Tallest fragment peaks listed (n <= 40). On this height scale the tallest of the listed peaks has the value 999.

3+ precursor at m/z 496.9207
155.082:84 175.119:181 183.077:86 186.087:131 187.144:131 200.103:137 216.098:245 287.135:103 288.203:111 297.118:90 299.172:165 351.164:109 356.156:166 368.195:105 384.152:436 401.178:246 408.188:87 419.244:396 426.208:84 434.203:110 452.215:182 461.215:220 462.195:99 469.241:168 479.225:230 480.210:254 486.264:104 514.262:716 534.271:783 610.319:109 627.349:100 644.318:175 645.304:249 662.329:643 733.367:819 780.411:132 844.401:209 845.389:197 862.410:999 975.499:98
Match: SQANLLEAQDMIR (firm, 99%)
Modifications: none | Elemental formula: C61H105N19O22S | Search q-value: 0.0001 | Order not shown by the fragments: S1-Q2
Ion assignments: 175.119: y1, 288.203: y2, 419.244: y3, 534.271: y4, 662.329: y5, 733.367: y6, 862.410: y7, 975.499: y8, 216.098: b2, 287.135: b3, 401.178: b4, 514.262: b5, 627.349: b6, 644.318: y5-H2O, 645.304: y5-NH3, 844.401: y7-H2O, 845.389: y7-NH3, 384.152: b4-NH3, 610.319: b6-NH3, 486.264: a5, 186.087: AN internal, 200.103: QA internal, 299.172: ANL internal

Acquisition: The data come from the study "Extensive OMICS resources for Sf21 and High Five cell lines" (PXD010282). Species in the dataset: Spodoptera frugiperda and Trichoplusia ni. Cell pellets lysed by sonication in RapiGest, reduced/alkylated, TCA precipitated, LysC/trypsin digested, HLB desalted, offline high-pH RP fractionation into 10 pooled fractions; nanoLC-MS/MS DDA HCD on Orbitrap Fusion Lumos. Sample details: strain: High Five; material: cells; extract: tryptic peptides, high pH reversed-phase prefractionated; method: MaxQuant Andromeda peak list, HCD FTMS. Proteins were digested with trypsin. Fragment m/z values are singly charged equivalents where a charge could be assigned, and as recorded otherwise.